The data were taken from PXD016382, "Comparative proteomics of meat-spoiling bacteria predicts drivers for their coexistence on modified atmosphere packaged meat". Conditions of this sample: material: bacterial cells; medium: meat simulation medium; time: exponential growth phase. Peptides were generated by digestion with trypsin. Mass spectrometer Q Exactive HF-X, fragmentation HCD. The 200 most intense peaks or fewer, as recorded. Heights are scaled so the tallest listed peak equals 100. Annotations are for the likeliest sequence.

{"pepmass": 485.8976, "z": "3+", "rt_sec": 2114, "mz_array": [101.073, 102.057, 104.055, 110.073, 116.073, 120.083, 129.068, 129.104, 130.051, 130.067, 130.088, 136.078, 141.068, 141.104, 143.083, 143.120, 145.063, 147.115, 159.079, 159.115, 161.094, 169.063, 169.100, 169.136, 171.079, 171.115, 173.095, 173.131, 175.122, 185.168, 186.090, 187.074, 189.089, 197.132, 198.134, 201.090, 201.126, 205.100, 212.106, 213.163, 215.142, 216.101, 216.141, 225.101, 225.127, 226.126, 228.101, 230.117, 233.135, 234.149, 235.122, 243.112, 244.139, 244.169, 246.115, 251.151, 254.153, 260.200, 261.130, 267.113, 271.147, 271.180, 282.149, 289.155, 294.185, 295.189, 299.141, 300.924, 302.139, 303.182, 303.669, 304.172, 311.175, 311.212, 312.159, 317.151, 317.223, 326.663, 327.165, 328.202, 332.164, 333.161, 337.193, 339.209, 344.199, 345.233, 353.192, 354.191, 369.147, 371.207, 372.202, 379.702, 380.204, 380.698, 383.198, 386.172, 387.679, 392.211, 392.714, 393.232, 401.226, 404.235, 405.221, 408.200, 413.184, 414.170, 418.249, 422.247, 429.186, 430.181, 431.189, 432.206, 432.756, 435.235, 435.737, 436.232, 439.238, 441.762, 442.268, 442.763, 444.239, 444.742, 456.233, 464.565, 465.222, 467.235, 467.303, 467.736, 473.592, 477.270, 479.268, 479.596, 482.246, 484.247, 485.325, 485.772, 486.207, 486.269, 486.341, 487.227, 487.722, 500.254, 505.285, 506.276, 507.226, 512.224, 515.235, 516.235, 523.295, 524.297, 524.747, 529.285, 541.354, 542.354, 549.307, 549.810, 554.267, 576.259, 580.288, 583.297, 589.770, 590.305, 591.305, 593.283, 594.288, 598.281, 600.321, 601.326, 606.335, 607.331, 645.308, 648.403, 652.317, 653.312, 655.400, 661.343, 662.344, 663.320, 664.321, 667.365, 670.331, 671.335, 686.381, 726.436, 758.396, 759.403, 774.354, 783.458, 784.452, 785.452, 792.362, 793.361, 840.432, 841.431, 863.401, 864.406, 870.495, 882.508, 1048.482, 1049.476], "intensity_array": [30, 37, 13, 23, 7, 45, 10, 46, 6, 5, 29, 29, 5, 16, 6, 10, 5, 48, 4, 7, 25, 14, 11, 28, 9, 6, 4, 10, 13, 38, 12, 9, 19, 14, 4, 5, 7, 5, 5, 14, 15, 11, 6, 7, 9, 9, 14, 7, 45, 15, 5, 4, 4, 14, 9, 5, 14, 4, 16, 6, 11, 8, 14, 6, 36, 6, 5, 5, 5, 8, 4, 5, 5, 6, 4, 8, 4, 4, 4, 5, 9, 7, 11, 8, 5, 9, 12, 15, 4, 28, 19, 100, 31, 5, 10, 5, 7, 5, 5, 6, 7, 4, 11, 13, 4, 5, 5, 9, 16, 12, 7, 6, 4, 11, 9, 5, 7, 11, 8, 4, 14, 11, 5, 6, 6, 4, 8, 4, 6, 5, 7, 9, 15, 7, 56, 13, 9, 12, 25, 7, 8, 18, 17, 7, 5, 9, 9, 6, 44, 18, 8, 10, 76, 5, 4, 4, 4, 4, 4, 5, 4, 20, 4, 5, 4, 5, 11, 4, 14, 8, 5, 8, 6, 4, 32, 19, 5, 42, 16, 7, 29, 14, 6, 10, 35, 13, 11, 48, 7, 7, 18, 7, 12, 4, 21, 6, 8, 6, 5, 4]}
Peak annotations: 147.115 -> y1, 234.149 -> y2, 371.207 -> y3, 500.254 -> y4, 663.320 -> y5, 332.164 -> y5++, 792.362 -> y6, 863.401 -> y7, 432.206 -> y7++, 1048.482 -> y9, 524.747 -> y9++, 598.281 -> y10++, 261.130 -> b2, 408.200 -> b3, 465.222 -> b4, 593.283 -> b5, 129.104 -> y1-H2O, 130.088 -> y1-NH3, 482.246 -> y4-H2O, 645.308 -> y5-H2O, 774.354 -> y6-H2O, 387.679 -> y6-H2O++, 487.722 -> y8-NH3++, 589.770 -> y10-NH3++, 197.132 -> b2-CH4SO, 344.199 -> b3-CH4SO, 401.226 -> b4-CH4SO, 529.285 -> b5-CH4SO, 576.259 -> b5-NH3, 600.321 -> b6-CH4SO, 233.135 -> a2, 464.565 -> prec-CH4SO+++, 333.161 -> internal-FGQ, 386.172 -> internal-GQAE, 430.181 -> internal-YEH, 101.073 -> Imm-Q, 102.057 -> Imm-E, 104.055 -> Imm-M, 110.073 -> Imm-H, 120.083 -> Imm-F, 136.078 -> Imm-Y, 198.134 -> b2-CH4SO isotope, 601.326 -> b6-CH4SO isotope, 664.321 -> y5 isotope, 793.361 -> y6 isotope, 864.406 -> y7 isotope
Proposed peptide: M(ox)LFGQAEYEHSK (near certain)
PTMs: oxidation on M1
Theoretical neutral mass: 1454.6500 Da
Precursor error: +14.4 ppm
Taxon: Brochothrix thermosphacta